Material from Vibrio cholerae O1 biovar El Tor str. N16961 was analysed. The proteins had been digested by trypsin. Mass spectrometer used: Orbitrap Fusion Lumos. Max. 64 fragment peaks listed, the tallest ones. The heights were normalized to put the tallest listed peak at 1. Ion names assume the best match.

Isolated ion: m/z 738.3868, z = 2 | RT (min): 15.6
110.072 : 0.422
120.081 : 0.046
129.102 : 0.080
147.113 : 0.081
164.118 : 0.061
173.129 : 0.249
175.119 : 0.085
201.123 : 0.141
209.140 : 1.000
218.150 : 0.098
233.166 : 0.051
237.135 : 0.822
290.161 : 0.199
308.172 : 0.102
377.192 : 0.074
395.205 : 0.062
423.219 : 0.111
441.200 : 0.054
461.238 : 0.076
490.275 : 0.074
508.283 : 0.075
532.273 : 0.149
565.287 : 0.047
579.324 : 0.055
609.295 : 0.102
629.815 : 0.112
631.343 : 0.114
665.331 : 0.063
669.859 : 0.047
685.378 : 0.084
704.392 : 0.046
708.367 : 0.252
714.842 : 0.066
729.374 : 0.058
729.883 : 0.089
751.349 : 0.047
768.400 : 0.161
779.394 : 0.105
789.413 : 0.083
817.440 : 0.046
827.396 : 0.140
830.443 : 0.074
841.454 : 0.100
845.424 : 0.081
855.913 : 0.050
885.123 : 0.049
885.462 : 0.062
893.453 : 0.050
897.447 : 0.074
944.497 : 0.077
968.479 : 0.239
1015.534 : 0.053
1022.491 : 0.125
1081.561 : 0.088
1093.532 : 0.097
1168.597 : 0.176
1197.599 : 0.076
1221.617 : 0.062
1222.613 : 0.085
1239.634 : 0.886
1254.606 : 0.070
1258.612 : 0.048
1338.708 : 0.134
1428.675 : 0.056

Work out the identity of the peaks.
147.113: y1, 218.150: y2, 461.238: y4, 532.273: y5, 631.343: y6, 768.400: y7, 897.447: y8, 968.479: y9, 1081.561: y10, 1168.597: y11, 1239.634: y12, 1338.708: y13, 669.859: y13 2+, 237.135: b2, 308.172: b3, 395.205: b4, 508.283: b5, 579.324: b6, 708.367: b7, 845.424: b8, 423.219: b8 2+, 944.497: b9, 1015.534: b10, 565.287: b11 2+, 1258.612: b12, 629.815: b12 2+, 665.331: b13 2+, 129.102: y1-H2O, 201.123: y2-NH3, 1221.617: y12-H2O, 1222.613: y12-NH3, 290.161: b3-H2O, 377.192: b4-H2O, 490.275: b5-H2O, 209.140: a2, 729.374: precursor-H2O 2+, 729.883: precursor-NH3 2+, 110.072: immonium H

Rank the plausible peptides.
- HVASIAEHVANEAK, probability 99%

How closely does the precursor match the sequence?
The m/z calculates to 738.3837, so the error is +4.2 ppm.

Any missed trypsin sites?
It has none.

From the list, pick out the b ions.
b2, b3, b4, b5, b6, b7, b8, b9, b10, b11, b12 and b13.